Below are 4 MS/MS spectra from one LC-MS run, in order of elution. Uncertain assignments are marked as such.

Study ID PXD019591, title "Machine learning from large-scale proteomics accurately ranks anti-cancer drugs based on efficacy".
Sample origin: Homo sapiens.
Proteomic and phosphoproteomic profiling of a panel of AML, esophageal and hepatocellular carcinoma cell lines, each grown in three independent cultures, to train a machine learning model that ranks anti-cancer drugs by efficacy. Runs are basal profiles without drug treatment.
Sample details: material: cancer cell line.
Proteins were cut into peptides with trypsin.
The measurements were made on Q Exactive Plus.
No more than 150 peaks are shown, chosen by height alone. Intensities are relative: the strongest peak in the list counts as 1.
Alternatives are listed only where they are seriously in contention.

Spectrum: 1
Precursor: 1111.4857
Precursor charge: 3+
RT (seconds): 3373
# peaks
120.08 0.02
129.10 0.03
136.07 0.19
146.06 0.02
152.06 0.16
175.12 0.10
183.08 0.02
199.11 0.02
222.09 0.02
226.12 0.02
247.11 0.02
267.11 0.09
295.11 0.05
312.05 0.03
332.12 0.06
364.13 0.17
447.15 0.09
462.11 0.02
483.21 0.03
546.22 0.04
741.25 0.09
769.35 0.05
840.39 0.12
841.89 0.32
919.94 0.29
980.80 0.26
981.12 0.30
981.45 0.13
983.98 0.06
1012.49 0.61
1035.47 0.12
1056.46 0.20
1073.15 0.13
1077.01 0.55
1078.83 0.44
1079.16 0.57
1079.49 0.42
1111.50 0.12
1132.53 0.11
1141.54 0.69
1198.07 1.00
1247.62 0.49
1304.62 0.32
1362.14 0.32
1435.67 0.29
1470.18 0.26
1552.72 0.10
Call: MYS[+79.9663]FDDVLEEGKRPPTMTVSEASYQSER, probability 99%
Chemical formula: C139H215N36O53PS2; Cleavages seen: 14 of 27; Taxon: Homo sapiens
Peaks accounted for: 120.08 -> F immonium | 175.12 -> y1+ | 199.11 -> PT internal | 267.11 -> a2+ | 295.11 -> b2+ | 364.13 -> b3-H3PO4+ | 462.11 -> b3+ | 741.25 -> b6-H3PO4+ | 769.35 -> y6+ | 840.39 -> y7+ | 841.89 -> y15++ | 919.94 -> y16++ | 983.98 -> y17++ | 1012.49 -> y18++ | 1056.46 -> y9+ | 1077.01 -> y19++ | 1078.83 -> parent-H3PO4+++ | 1079.16 -> parent-H3PO4+++ isotope | 1079.49 -> parent-H3PO4+++ 2nd isotope | 1132.53 -> y20-H2O++ | 1141.54 -> y20++ | 1198.07 -> y21++ | 1247.62 -> y22++

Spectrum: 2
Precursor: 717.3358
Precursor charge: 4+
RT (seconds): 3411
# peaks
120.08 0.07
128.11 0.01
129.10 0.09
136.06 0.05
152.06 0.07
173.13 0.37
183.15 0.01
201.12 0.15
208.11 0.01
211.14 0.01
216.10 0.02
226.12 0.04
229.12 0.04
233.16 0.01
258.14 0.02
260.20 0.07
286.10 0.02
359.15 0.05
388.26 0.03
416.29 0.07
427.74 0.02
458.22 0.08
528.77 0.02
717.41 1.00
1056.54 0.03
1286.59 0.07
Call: TVIDKC[+57.0215]S[+79.9663]PPLEFLDDSDSHLEIQK, probability 60%
Peaks accounted for: 120.08 -> F immonium | 129.10 -> y1-H2O+ | 173.13 -> a2+ | 183.15 -> PL-CO internal | 201.12 -> b2+ | 211.14 -> PL internal | 229.12 -> ID internal | 258.14 -> y2-NH3+ | 388.26 -> y3+ | 427.74 -> y7++ | 528.77 -> y9++ | 1056.54 -> y9+ | 1286.59 -> y11+

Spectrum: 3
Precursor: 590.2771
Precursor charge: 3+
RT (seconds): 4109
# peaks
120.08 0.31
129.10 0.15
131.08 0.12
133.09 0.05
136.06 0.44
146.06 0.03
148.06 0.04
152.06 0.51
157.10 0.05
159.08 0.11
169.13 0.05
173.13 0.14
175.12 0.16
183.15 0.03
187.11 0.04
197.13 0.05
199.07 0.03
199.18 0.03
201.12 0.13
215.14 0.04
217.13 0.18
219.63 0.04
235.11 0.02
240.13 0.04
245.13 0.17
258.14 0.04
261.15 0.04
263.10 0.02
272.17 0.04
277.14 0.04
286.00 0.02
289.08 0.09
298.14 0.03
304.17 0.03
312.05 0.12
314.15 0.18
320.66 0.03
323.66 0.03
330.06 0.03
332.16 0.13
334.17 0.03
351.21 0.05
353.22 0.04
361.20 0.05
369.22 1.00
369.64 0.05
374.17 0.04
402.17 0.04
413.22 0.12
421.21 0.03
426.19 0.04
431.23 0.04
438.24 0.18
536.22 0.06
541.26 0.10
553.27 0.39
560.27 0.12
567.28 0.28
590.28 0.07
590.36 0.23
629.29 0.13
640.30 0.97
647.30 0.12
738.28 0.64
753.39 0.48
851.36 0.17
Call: ASPFSVESLLSDS[+79.9663]PPR, probability 99%
Chemical formula: C74H118N19O29P; Cleavages seen: 8 of 15; Taxon: Homo sapiens
Peaks accounted for: 120.08 -> F immonium | 131.08 -> a2+ | 159.08 -> b2+ | 173.13 -> SL-CO internal | 175.12 -> y1+ | 187.11 -> SV internal | 201.12 -> SL internal | 217.13 -> PF-CO internal | 219.63 -> y4-H3PO4++ | 235.11 -> FS internal | 245.13 -> PF internal | 272.17 -> y2+ | 277.14 -> y5-H3PO4++ | 314.15 -> SPF-H2O internal | 320.66 -> y6-H3PO4++ | 332.16 -> SPF internal | 334.17 -> FSV internal | 351.21 -> y3-H2O+ | 369.22 -> y3+ | 369.64 -> y6++ | 426.19 -> y7++ | 431.23 -> PFSV internal | 438.24 -> y4-H3PO4+ | 536.22 -> y4+ | 553.27 -> y5-H3PO4+ | 560.27 -> PFSVE internal | 640.30 -> y11++ | 647.30 -> PFSVES internal | 738.28 -> y6+ | 753.39 -> y7-H3PO4+ | 851.36 -> y7+

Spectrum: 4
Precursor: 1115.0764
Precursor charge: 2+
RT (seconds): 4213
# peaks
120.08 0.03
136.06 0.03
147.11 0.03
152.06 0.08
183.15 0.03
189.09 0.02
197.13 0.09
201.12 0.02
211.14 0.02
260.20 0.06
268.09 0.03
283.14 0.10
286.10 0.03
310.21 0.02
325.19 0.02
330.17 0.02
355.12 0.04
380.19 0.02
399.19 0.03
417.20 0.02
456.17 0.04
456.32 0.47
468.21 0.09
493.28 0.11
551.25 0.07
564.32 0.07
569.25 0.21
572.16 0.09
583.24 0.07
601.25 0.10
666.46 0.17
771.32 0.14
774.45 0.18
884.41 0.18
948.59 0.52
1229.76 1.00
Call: TSS[+79.9663]TDLSDIPALPANPIPVIK, probability 50%; else TSST[+79.9663]DLSDIPALPANPIPVIK, probability 25%; else TSSTDLS[+79.9663]DIPALPANPIPVIK, probability 5%; else TS[+79.9663]STDLSDIPALPANPIPVIK, probability 5%
Same sequence; the site is what is uncertain.
Taxon: Homo sapiens
Peaks accounted for (first sequence): 147.11 -> y1+ | 183.15 -> IP-CO internal | 189.09 -> b2+ | 197.13 -> PV internal | 201.12 -> LS internal | 211.14 -> IP internal | 260.20 -> y2+ | 283.14 -> PAN internal | 310.21 -> IPV internal | 325.19 -> NPI internal | 330.17 -> TDL internal | 380.19 -> PANP internal | 417.20 -> TDLS internal | 456.32 -> y4+ | 493.28 -> PANPI internal | 564.32 -> PALPAN internal | 572.16 -> b5+ | 666.46 -> y6+ | 948.59 -> y9+ | 1229.76 -> y12+